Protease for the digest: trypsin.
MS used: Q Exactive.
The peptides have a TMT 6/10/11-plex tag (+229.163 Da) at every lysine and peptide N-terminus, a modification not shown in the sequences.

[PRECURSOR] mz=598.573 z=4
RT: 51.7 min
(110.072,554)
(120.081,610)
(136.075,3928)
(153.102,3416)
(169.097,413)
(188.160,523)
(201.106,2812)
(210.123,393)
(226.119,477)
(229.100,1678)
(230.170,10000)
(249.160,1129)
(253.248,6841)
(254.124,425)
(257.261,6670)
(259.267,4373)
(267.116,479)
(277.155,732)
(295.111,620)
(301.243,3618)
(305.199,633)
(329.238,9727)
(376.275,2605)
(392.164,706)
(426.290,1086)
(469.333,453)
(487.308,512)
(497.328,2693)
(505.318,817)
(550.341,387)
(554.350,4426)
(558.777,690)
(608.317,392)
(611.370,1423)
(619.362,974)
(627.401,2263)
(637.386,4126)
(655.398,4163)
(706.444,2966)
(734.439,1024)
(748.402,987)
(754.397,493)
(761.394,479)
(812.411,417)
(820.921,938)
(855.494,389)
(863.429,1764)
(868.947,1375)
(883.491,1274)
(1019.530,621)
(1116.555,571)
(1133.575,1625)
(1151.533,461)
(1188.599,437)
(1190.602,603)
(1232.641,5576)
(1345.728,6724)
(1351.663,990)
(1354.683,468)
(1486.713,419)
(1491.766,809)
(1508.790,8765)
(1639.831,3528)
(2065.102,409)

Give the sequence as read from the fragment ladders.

Precursor m/z 598.573 at 4+ works out to 2390.263 Da neutral mass.

y ladder as read from the C-terminus, with water plus a proton (19.018) as the base:
y1 376.275: +357.257 = K(+229.16)
y2 505.318: +129.043 = E
y3 619.362: +114.044 = N
y4 748.402: +129.040 = E
y5 863.429: +115.027 = D
y6 1019.530: +156.101 = R
y7 1133.575: +114.045 = N
y8 1232.641: +99.066 = V
y9 1345.728: +113.087 = L/I
y10 1508.790: +163.062 = Y
y11 1639.831: +131.041 = M
MH+ - last y ion: 751.44 = a gap of unknown composition

b series, N-terminal end first, starting from the mass of a proton (1.007):
b1 329.238: +328.231 = V with the terminal +229.16
b2 426.290: +97.052 = P
b3 497.328: +71.038 = A
b4 554.350: +57.022 = G
b5 655.398: +101.048 = T
b7 883.491: +228.093 = perhaps D + L/I, or E + V, or M + P, or N + N (order unknown)

The complement of y 1639.831 lies 97.05 from b 655.398: P

Sequence matched: VPAGTPMYLVNRDENEK (theoretical mass 2390.267 Da). These steps cannot tell L from I.

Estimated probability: 99%
Ions assigned: intact tag at 230.17, b(1)+ at 329.24, y(10)+ at 1508.79, y(9)+ at 1345.73, y(8)+ at 1232.64, b(4)+ at 554.35, b(5)+ at 655.40, b(5)-H2O+ at 637.39, imm(Y) at 136.08, a(1)+ at 301.24, y(11)+ at 1639.83, int(PM-CO) at 201.11, b(3)+ at 497.33, y(1)+ at 376.28, a(5)+ at 627.40, y(5)+ at 863.43, int(PM) at 229.10, y(7)+ at 1133.58, y(12)++ at 868.95, b(7)+ at 883.49, int(YL-CO) at 249.16, b(2)+ at 426.29, b(6)-H2O+ at 734.44, y(4)+ at 748.40, y(3)+ at 619.36, y(2)+ at 505.32, y(10)-NH3+ at 1491.77, int(YL) at 277.16, int(PMY) at 392.16, y(7)-NH3++ at 558.78, y(6)+ at 1019.53, int(MY) at 295.11, y(7)-NH3+ at 1116.56, y(2)-H2O+ at 487.31, int(MY-CO) at 267.12, int(PAG) at 226.12, a(3)+ at 469.33, int(PA) at 169.10, y(8)-NH3++ at 608.32, a(7)+ at 855.49